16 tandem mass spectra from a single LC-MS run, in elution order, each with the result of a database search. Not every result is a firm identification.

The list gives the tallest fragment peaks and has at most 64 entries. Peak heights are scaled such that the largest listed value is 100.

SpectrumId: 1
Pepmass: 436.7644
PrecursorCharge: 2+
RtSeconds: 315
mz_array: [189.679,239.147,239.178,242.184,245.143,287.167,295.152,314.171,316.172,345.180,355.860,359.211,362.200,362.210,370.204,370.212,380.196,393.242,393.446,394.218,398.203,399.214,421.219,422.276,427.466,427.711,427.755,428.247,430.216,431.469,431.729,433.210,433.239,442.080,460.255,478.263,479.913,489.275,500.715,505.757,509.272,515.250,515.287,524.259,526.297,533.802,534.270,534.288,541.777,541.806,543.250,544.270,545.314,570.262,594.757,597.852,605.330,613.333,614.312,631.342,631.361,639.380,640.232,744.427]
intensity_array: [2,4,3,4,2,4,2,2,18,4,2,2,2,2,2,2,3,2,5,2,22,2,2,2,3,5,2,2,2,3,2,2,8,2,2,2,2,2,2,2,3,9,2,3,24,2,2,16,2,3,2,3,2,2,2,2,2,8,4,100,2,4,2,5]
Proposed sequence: KIPTAQKS
Reliability: near certain, 98%
Matched intensity: 65%
Order not shown by the fragments: K7-S8
Peak labels:
- y3, 362.20
- y4, 433.24
- y5, 534.29
- y6, 631.34
- y6^2, 316.17
- y7, 744.43
- b2, 242.18
- b6, 639.38
- y3-NH3, 345.18
- y6-H2O, 613.33
- y6-NH3, 614.31
- b4-H2O, 422.28
- parent-H2O^2, 427.76
- parent-NH3^2, 428.25
- internal PTAQ, 398.20
- internal PTAQK, 526.30

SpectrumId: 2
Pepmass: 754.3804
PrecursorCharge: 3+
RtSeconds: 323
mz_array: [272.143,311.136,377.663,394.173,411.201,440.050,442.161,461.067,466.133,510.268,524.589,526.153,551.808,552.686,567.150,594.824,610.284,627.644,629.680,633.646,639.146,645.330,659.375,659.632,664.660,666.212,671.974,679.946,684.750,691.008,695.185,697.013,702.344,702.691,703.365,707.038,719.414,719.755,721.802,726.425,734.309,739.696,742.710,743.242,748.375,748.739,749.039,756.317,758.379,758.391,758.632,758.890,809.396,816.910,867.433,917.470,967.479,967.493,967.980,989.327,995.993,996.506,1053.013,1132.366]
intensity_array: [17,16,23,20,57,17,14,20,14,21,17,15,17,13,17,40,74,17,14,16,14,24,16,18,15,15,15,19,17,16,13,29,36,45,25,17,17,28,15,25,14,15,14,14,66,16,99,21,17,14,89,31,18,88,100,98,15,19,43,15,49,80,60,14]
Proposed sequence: GVNGTVTSNGADSPRNRKEKSS
Reliability: very likely, 90%
Matched intensity: 27%
Order not shown by the fragments: G1-V2, T5-V6, S8-D12, S13-S22
Peak labels:
- y10^2, 594.82
- y15^2, 816.91
- y16^2, 867.43
- y18^2, 967.49
- y19^2, 995.99
- y20^2, 1053.01
- b4-NH3, 311.14
- b5-H2O, 411.20
- b6-H2O, 510.27
- parent-H2O^3, 748.38

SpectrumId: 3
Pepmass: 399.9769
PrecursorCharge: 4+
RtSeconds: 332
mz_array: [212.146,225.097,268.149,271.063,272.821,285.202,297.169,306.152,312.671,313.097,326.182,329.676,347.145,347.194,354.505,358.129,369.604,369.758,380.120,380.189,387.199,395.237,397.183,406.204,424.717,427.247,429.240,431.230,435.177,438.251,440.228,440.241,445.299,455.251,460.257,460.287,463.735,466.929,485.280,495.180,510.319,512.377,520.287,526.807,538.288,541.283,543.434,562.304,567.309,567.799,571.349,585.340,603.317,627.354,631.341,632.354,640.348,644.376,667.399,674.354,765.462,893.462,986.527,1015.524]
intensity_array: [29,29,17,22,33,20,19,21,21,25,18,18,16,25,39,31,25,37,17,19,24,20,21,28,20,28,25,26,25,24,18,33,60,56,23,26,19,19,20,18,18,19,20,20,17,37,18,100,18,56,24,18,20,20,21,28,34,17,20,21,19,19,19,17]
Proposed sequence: unidentified

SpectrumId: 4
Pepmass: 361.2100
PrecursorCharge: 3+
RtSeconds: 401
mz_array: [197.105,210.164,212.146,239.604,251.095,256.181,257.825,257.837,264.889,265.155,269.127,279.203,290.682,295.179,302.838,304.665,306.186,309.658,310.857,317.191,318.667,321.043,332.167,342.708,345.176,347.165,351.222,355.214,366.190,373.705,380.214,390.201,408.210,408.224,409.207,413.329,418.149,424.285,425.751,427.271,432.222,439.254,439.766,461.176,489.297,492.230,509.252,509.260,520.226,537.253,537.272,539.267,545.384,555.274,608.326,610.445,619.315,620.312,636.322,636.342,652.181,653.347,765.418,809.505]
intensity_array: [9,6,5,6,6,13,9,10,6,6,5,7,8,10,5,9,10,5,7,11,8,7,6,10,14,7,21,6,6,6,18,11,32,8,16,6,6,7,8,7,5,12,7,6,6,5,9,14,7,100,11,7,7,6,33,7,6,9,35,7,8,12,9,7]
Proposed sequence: GRGHEVKLVS
Reliability: likely, 75%
Not ruled out: something else [long shot, 25%]
Peak labels:
- b4, 408.21
- b5, 537.25
- b5^2, 269.13
- b6, 636.32
- b6^2, 318.67
- b8^2, 439.25
- b2-NH3, 197.11
- b4-H2O, 390.20
- b5-NH3, 520.23
- b6-H2O^2, 309.66
- b7-H2O^2, 373.71
- a4, 380.21
- a5, 509.26
- a6, 608.33

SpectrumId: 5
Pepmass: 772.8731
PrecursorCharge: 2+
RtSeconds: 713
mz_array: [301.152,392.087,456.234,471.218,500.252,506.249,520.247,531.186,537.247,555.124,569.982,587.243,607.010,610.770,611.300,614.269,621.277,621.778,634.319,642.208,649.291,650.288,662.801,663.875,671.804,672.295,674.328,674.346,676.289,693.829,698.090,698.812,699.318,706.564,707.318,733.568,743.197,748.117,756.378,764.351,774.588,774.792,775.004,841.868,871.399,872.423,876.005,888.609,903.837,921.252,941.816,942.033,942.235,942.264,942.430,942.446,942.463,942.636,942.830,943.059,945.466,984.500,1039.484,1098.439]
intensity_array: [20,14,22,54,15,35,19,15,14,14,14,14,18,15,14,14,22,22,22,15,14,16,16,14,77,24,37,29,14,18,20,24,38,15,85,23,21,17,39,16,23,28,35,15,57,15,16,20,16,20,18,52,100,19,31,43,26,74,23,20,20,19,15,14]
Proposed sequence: SRQGAQQDPASDTAL
Reliability: very likely, 90%
Matched intensity: 32%
Order not shown by the fragments: S1-A5, P9-A10, S11-D12
Peak labels:
- y5, 506.25
- y7, 674.33
- b5, 500.25
- b7, 756.38
- b8, 871.40
- b10, 1039.48
- b10^2, 520.25
- b12^2, 621.28
- b13^2, 671.80
- b14^2, 707.32
- b6-NH3, 611.30
- b13-H2O^2, 662.80
- b14-NH3^2, 698.81
- parent-NH3^2, 764.35
- b12^2 iso1, 621.78
- b14-NH3^2 iso1, 699.32

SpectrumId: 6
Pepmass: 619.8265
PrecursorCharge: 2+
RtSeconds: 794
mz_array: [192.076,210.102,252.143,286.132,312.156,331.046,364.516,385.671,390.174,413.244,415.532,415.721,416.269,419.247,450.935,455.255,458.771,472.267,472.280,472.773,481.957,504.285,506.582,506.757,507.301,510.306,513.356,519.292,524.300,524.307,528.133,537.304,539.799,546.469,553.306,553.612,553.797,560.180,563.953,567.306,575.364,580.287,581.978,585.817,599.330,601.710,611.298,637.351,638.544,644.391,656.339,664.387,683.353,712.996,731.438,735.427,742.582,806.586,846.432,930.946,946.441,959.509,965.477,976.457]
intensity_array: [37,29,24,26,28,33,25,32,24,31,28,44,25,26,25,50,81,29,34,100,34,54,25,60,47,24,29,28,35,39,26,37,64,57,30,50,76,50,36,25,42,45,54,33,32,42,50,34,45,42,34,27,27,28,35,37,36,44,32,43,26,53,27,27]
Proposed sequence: AHAKVWHLYN
Reliability: toss-up, 55%
Not ruled out: something else [toss-up, 45%]
Peak labels:
- y7, 959.51
- b5, 507.30
- b7^2, 415.72
- b8^2, 472.27
- b9^2, 553.80
- a3, 252.14

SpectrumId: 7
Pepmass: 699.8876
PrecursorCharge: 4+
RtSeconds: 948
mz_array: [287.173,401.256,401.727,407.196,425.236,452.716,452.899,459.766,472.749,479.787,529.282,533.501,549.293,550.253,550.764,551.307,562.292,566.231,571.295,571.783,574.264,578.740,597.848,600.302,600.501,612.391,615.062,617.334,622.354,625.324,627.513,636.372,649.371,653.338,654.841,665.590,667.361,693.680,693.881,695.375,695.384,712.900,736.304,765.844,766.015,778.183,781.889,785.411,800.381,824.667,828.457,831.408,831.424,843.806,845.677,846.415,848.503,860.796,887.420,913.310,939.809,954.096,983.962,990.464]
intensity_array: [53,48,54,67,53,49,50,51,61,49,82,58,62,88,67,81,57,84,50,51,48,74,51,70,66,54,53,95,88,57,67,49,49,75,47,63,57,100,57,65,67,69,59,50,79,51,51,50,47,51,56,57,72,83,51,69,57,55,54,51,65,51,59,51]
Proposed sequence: none found

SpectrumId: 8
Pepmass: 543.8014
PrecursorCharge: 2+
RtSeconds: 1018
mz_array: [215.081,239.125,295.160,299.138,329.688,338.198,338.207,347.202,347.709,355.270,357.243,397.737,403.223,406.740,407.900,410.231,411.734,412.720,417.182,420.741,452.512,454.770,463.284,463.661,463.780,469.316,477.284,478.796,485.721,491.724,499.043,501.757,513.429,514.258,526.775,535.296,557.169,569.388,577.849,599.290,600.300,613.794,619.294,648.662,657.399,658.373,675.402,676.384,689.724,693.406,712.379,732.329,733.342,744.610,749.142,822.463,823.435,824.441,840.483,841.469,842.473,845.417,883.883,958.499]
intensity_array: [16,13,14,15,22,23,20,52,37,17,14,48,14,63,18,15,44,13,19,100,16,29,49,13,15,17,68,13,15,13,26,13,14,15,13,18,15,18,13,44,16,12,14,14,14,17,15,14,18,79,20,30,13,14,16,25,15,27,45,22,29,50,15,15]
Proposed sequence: KIINHSFID
Reliability: near certain, 98%
Matched intensity: 40%
Order not shown by the fragments: H5-S6
Peak labels:
- y6, 732.33
- y7, 845.42
- y8, 958.50
- b3, 355.27
- b4, 469.32
- b6, 693.41
- b6^2, 347.20
- b7, 840.48
- b7^2, 420.74
- b8^2, 477.28
- b6-H2O, 675.40
- b6-NH3, 676.38
- b6-H2O^2, 338.20
- b7-H2O, 822.46
- b7-NH3, 823.44
- b7-H2O^2, 411.73
- parent-NH3^2, 535.30

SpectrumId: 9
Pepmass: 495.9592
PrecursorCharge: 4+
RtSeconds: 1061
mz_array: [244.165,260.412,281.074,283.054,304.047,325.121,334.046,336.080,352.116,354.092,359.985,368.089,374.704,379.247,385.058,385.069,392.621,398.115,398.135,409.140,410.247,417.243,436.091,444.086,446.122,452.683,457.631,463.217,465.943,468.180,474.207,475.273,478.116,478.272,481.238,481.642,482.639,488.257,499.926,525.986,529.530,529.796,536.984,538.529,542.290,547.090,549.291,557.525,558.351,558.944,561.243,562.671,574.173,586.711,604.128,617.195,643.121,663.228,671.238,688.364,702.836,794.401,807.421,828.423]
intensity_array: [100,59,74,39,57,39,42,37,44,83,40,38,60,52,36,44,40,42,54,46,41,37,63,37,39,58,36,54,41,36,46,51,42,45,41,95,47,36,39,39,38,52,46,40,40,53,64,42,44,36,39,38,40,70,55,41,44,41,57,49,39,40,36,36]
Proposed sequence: no peptide assigned

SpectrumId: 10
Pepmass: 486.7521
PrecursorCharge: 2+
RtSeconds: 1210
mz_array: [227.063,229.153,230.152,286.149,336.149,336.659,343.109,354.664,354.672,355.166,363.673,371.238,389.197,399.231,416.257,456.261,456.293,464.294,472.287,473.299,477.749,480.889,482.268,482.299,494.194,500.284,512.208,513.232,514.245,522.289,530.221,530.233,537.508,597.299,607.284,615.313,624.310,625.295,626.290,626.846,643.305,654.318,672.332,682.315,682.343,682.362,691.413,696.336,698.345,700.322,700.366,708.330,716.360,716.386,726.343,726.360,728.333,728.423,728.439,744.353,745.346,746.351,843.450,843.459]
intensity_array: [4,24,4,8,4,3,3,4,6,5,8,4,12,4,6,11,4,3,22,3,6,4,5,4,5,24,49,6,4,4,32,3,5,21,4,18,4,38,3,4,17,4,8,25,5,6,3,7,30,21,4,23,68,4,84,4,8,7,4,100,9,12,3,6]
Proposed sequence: EDERLTPL
Reliability: very likely, 95%
Matched intensity: 58%
Order not shown by the fragments: E3-R4, P7-L8
Peak labels:
- y2, 229.15
- y6, 728.42
- y7, 843.46
- b4, 530.22
- b5, 643.31
- b6, 744.35
- b2-H2O, 227.06
- b4-H2O, 512.21
- b5-H2O, 625.30
- b6-H2O, 726.34
- b6-H2O^2, 363.67
- a5, 615.31
- a6, 716.36
- parent-H2O^2, 477.75
- internal ER, 286.15
- internal RLT, 371.24
- internal ERLT, 500.28

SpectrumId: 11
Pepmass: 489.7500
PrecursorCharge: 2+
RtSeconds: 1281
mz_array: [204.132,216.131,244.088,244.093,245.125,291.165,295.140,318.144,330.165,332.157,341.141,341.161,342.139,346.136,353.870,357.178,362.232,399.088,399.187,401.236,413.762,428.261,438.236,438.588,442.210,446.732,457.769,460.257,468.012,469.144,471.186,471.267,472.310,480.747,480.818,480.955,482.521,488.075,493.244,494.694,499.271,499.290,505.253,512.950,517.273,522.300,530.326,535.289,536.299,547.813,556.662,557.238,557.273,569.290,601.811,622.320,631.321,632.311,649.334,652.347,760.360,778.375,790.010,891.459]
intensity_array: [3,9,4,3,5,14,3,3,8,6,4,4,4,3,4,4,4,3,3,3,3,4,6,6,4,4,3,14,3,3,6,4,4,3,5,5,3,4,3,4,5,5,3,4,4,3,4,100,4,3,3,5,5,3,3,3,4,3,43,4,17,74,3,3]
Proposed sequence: SLENPFSKG
Reliability: near certain, 99%
Matched intensity: 62%
Order not shown by the fragments: K8-G9
Peak labels:
- y2, 204.13
- y3, 291.17
- y4, 438.24
- y5, 535.29
- y6, 649.33
- y7, 778.38
- y8, 891.46
- b3, 330.17
- y5-H2O, 517.27
- y6-H2O, 631.32
- y6-NH3, 632.31
- y7-H2O, 760.36
- parent-H2O^2, 480.75
- internal EN, 244.09
- internal LEN, 357.18
- internal PFSK, 460.26

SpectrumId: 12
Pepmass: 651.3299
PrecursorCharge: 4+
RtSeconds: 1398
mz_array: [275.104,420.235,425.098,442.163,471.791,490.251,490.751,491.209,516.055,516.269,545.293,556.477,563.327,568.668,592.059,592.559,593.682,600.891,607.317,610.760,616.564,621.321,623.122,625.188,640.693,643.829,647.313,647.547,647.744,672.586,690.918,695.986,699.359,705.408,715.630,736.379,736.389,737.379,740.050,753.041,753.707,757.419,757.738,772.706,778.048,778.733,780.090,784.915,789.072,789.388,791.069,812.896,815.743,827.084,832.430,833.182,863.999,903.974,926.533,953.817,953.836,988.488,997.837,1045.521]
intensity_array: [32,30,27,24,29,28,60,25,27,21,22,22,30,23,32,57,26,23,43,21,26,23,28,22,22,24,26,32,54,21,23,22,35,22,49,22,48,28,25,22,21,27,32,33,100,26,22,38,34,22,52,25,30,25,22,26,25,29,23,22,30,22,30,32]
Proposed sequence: none found

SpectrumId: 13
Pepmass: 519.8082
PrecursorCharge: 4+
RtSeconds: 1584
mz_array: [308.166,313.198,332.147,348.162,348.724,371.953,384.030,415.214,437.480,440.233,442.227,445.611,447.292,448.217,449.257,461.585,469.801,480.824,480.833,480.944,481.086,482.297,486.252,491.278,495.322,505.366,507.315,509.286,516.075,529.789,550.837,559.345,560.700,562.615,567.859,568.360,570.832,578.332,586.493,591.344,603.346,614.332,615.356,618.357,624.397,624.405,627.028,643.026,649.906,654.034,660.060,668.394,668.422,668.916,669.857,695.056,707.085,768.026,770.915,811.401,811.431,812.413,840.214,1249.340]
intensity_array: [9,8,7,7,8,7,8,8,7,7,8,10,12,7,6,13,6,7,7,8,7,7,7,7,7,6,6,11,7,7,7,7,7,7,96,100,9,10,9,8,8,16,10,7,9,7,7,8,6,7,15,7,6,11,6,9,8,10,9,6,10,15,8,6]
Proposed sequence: VVRGSDQSLPVVRVPRALQ
Reliability: very likely, 90%
Matched intensity: 38%
Order not shown by the fragments: V1-D6, P10-V11, V12-Q19
Peak labels:
- y8^2, 469.80
- y10^2, 567.86
- y11^2, 624.40
- y12^3, 445.61
- b6, 614.33
- b8^2, 415.21
- y10-NH3^2, 559.35
- b8-H2O, 811.40
- internal VRG, 313.20
- y10^2 iso1, 568.36

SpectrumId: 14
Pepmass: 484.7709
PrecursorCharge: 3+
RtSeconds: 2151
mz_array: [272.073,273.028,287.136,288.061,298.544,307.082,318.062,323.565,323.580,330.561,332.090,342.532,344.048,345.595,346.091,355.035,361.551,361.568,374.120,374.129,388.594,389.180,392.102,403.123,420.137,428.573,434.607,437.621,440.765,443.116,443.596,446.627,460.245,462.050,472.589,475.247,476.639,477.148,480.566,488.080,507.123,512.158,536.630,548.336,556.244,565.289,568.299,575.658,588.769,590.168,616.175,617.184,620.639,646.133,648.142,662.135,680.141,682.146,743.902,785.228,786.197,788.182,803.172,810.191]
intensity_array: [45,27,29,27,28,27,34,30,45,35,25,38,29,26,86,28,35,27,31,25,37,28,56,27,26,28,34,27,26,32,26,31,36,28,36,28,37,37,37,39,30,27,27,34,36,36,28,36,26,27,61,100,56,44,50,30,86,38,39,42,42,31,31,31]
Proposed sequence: no reliable match

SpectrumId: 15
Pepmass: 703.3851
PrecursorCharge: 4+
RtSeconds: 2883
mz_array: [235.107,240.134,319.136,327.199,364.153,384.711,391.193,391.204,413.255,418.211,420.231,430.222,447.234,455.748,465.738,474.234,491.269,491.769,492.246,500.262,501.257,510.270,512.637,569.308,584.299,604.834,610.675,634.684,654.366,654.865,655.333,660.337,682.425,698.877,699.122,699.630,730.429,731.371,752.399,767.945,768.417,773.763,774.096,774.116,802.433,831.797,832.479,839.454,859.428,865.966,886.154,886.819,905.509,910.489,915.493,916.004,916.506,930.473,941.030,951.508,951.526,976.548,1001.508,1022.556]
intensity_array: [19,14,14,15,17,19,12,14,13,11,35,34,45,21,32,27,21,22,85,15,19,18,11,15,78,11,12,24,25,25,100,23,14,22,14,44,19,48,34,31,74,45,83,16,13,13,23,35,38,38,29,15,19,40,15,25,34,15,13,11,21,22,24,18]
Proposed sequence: LLRDM(ox)VDAATRRWIPVYLLLDHQ
Reliability: toss-up, 60%
Not ruled out: RQNQRALNRAMRELDRERQKLE [long shot, 10%]; something else [long shot, 30%]
Peak labels, assuming the first:
- y11^2, 698.88
- y14^2, 905.51
- y15^2, 941.03
- y16^2, 976.55
- b7, 859.43
- b7^2, 430.22
- b8, 930.47
- b8^2, 465.74
- b9, 1001.51
- b9^2, 501.26
- y8-H2O^2, 491.77
- y12-NH3^2, 768.42
- b9-H2O^2, 492.25
- parent-NH3^4, 699.12

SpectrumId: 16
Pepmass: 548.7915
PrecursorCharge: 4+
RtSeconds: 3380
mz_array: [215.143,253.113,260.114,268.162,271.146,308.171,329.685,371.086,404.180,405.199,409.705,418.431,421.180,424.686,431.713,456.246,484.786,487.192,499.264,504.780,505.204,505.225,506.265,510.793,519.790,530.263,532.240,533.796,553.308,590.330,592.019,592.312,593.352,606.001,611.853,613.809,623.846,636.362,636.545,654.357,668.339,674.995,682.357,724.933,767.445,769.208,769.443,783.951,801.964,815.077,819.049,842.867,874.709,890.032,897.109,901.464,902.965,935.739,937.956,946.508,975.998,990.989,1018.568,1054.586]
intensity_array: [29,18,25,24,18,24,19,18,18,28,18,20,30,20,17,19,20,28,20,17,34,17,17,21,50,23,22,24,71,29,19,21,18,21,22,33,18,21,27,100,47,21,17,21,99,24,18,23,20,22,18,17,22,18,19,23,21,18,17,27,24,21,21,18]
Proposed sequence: no peptide assigned

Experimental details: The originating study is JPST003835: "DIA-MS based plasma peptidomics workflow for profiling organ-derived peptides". The sample was obtained from Mus musculus. Recorded for this sample: material: kidney; extract: endogenous peptide extract. These peptides were analyzed without prior protease digestion. The mass spectrometer was timsTOF HT.